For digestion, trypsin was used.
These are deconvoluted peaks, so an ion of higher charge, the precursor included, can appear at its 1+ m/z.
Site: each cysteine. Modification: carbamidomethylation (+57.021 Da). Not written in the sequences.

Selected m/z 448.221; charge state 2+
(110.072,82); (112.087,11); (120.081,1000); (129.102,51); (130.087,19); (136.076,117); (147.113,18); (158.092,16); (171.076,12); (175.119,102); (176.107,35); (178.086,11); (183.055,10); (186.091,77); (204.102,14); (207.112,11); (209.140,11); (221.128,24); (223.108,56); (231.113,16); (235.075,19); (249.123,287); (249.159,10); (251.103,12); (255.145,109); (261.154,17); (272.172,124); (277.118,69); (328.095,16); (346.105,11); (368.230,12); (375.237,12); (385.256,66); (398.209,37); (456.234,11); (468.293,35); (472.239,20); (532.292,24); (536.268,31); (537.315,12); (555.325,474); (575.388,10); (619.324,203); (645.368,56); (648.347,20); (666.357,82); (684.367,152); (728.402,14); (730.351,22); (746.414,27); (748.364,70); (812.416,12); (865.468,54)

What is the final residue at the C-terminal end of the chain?
Arginine, R.

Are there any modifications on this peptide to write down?
Yes. Modification list: oxidation on M4.

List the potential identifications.
1) FESM[Oxidation]LPR | 0.99

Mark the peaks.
[(112.09, "imm. R-NH3"), (120.08, "imm. F"), (158.09, "y1-NH3"), (175.12, "y1"), (235.08, "int SM[Oxidation]"), (249.12, "a2"), (255.15, "y2-NH3"), (272.17, "y2"), (277.12, "b2"), (368.23, "y3-NH3"), (385.26, "y3"), (468.29, "y4-CH4SO"), (532.29, "y4"), (555.33, "y5-CH4SO"), (619.32, "y5"), (684.37, "y6-CH4SO"), (730.35, "y6-H2O"), (748.36, "y6")]

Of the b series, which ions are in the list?
b2.

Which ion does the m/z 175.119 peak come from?
That's y1 at m/z 175.119, in other words the last residue (R), charge 1+.

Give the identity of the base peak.
It is imm. F at m/z 120.081: the immonium ion of phenylalanine.

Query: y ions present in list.
y1, y2, y3, y4, y5 and y6.